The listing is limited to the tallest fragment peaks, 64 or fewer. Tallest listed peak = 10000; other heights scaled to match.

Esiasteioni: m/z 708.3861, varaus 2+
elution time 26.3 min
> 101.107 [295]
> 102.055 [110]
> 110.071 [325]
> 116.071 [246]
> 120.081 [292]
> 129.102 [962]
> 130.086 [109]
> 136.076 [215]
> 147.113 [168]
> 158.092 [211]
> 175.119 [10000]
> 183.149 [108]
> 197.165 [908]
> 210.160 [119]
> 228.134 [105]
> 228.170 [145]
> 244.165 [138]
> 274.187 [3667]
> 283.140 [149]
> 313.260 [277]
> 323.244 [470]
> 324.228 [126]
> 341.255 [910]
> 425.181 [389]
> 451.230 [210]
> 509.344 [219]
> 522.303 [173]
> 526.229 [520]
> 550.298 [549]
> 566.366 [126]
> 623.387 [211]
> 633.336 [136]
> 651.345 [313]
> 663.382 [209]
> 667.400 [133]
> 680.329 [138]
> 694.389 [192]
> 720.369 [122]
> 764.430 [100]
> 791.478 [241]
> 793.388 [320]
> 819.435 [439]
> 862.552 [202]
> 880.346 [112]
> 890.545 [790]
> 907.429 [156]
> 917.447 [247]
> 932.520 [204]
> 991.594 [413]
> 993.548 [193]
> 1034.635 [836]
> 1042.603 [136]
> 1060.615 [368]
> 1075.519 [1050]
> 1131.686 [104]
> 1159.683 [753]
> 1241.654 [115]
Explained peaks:
| m/z | ion |
|---|---|
| 175.119 | y1 |
| 274.187 | y2 |
| 425.181 | y3 |
| 526.229 | y4 |
| 793.388 | y7 |
| 907.429 | y9 |
| 1075.519 | y11 |
| 228.170 | b2 |
| 341.255 | b3 |
| 509.344 | b5 |
| 566.366 | b6 |
| 623.387 | b7 |
| 791.478 | b9 |
| 890.545 | b10 |
| 991.594 | b11 |
| 1241.654 | b13 |
| 158.092 | y1-NH3 |
| 210.160 | b2-H2O |
| 323.244 | b3-H2O |
| 324.228 | b3-NH3 |
| 101.107 | a1 |
| 313.260 | a3 |
| 862.552 | a10 |
| 283.140 | int(PAGG) |
| 451.230 | int(PAGGPA) |
Top candidate: KVLPAGGPAVTC[+47.9847]VR
Confidence: strong, 90%
PTMs: trioxidation on C12
Formula: C60H106N18O19S
Calculated mass: 1414.7602 Da
Precursor error: -1.8 ppm
Intensity explained: 70%
Bond coverage: 10 of 13
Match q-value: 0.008
From protein: Inhibitor of carbonic anhydrase (Inhca, Q9DBD0)
Location: 47-60
Measured neutral mass: 1414.758 Da
Order taken from the database: K1-V2, P4-A5, P8-A9

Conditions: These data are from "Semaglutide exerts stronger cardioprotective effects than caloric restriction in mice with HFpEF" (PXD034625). Species: Mus musculus. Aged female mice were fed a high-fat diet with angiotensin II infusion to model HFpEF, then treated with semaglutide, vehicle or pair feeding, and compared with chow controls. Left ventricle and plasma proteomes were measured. Recorded for this sample: material: blood plasma. Digest: trypsin. Precursors were fragmented using HCD.